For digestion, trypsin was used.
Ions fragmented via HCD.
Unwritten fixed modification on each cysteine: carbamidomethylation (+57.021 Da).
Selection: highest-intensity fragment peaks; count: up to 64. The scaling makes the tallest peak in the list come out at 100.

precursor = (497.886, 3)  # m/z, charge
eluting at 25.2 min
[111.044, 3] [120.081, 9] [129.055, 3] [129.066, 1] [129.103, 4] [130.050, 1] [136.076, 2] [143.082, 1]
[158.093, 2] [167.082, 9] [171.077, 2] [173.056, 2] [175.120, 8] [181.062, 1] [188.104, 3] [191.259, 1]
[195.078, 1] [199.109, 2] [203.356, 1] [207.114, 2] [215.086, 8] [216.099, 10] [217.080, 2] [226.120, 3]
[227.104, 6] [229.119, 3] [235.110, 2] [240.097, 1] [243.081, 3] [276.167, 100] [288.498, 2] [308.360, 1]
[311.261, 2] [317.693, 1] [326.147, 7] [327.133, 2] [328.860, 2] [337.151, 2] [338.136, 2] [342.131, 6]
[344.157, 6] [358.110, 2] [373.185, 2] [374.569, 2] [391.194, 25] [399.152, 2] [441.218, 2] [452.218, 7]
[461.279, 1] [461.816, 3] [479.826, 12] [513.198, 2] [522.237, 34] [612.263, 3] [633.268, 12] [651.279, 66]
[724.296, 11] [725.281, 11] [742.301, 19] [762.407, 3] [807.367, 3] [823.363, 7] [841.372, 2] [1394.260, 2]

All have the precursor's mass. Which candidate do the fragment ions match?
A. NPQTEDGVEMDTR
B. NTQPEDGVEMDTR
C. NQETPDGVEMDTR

Answer: B
Matched b and y ions stand at 9 for A, 11 for B and 9 for C.

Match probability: 99%
Peak labels: 158.093 y1-NH3+, 173.056 internal-DG, 175.120 y1+, 188.104 a2+, 199.109 internal-PE-CO, 216.099 b2+, 226.120 internal-QP, 227.104 internal-PE, 229.119 internal-VE, 276.167 y2+, 326.147 y5++, 327.133 b3-NH3+, 342.131 internal-PED, 344.157 b3+, 373.185 y3-H2O+, 391.194 y3+, 399.152 internal-PEDG, 522.237 y4+, 633.268 y5-H2O+, 651.279 y5+, 724.296 b7-H2O+, 725.281 b7-NH3+, 742.301 b7+, 807.367 y7+, 823.363 b8-H2O+, 841.372 b8+